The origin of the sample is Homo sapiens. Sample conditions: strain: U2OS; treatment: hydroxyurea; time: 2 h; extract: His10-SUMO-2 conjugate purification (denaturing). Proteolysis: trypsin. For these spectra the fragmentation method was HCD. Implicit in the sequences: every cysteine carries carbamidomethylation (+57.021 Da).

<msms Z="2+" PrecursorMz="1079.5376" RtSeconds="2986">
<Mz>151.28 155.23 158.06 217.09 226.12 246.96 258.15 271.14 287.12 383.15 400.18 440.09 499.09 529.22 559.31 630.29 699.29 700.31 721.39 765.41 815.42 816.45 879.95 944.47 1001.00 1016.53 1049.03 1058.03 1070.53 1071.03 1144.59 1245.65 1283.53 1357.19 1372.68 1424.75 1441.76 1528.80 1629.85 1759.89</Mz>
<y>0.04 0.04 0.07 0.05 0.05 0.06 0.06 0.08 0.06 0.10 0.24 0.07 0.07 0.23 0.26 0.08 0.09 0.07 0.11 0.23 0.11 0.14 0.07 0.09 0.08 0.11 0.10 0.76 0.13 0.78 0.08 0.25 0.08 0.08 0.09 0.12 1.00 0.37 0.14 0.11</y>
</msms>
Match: (carb)-NLEETSPVTQAERTPSVEK - high, 99%
Elemental formula: C89H148N26O36; Monoisotopic mass: 2157.0550 Da; Intensity explained: 70%; Cleavages seen: 11 of 18; Protein match: Zinc finger protein 202 (ZNF202, O95125); Residues: 461-479; Protein's organism: Homo sapiens; Stretches of unproven order: P7-V8, A11-E12, R13-T14, P15-K19
Annotated peaks:
ion	m/z
b1	158.06
y2-H2O	258.15
b2	271.14
b3-NH3	383.15
b3	400.18
b4	529.22
y5	559.31
b6-H2O	699.29
y13++	721.39
y15++	815.42
y7	816.45
y16++	879.95
y17++	944.47
y18++	1001.00
y9	1016.53
precursor-H2O++	1070.53
precursor-NH3++	1071.03
y10	1144.59
y11	1245.65
y13-NH3	1424.75
y13	1441.76
y14	1528.80
y15	1629.85